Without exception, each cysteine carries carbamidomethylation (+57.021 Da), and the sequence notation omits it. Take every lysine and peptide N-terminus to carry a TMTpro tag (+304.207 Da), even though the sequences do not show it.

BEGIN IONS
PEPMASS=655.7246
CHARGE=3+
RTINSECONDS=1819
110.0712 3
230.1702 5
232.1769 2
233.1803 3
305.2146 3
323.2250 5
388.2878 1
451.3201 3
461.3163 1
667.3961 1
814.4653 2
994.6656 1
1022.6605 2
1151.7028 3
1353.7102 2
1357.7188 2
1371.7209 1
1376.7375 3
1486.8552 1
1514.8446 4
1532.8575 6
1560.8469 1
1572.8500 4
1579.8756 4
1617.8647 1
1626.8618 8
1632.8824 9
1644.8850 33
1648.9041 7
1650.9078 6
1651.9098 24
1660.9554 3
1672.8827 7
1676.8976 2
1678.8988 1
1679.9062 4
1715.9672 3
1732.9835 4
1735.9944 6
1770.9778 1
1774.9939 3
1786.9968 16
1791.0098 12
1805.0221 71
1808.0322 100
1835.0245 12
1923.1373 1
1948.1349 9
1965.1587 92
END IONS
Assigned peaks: [(451.3201, "y1 +K"), (667.3961, "y3 +SE"), (814.4653, "y4 +F"), (461.3163, "b1 +R"), (1022.6605, "b3 +KE"), (1151.7028, "b4 +E"), (1514.8446, "b7 +FSE"), (994.6656, "a3"), (1486.8552, "a7"), (1965.1587, "parent"), (305.2146, "intact tag")]
Peptide call: RKEEFSEK
Assignment confidence: probable
Next best: none
Mods: only the fixed ones
Observed mass: 1964.152 Da

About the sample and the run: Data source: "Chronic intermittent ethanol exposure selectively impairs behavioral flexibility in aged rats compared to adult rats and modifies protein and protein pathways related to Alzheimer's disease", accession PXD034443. Taxonomy: Rattus norvegicus. Recorded for this sample: material: hippocampus; time: aged (70 weeks old at start); tmt mix: ethanol gavage and water gavage rats; fraction: 6. The peptides come from proteins digested with trypsin. Spectrometer: Q Exactive HF.